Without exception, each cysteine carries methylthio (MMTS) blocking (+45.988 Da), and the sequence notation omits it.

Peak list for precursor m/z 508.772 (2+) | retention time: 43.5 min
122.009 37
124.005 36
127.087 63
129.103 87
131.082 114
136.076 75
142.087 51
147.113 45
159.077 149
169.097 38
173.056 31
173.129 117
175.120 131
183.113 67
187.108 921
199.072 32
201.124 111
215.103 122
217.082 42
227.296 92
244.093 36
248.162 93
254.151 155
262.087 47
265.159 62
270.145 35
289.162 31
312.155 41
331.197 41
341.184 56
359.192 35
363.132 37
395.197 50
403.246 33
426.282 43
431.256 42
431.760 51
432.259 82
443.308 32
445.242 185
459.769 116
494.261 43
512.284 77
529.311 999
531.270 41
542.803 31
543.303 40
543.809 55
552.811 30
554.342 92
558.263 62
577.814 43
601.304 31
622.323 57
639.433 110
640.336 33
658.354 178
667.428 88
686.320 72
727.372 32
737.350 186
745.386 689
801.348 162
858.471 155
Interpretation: ASLSEPGSIR
Certainty: secure, 99%
PTMs: none; Molecular formula: C42H73N13O16; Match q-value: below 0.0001; Neutral mass: 1015.529 Da; Residues whose order the peaks leave open: A1-S2, G7-I9
Annotation: 131.082 (a_2); 159.077 (b_2); 173.129 (SL-CO internal); 175.120 (y_1); 183.113 (SL-H2O internal); 199.072 (SE-H2O internal); 201.124 (SL internal); 217.082 (SE internal); 254.151 (b_3-H2O); 265.159 (y_5++); 331.197 (a_4); 341.184 (b_4-H2O); 359.192 (b_4); 432.259 (y_4); 512.284 (y_5-NH3); 529.311 (y_5); 658.354 (y_6); 727.372 (y_7-H2O); 745.386 (y_7); 858.471 (y_8)

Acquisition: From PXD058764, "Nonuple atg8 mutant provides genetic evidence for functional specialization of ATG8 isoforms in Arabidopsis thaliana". Species sampled: Arabidopsis thaliana. Experimental condition: strain: Col-0; material: seedlings, 7-day-old; extract: streptavidin pull-down of biotinylated proteins, on-bead trypsin digest. Enzymatic digestion was performed using trypsin. MS/MS on Orbitrap Exploris 480, fragmentation by HCD.